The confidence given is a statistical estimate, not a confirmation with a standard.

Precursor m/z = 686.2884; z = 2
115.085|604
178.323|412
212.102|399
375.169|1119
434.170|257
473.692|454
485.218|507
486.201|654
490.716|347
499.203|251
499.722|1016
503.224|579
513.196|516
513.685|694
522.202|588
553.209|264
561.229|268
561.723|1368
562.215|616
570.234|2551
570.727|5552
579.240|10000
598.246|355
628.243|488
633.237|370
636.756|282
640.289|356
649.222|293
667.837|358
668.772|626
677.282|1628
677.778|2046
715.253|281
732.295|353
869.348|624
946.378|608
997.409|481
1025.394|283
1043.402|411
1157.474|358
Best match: unassigned
Precursor neutral mass: 1370.562 Da

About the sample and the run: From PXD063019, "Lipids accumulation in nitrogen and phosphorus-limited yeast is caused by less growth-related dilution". The study covers Yarrowia lipolytica and Rhodotorula toruloides. The protease here was trypsin. Ions fragmented via HCD.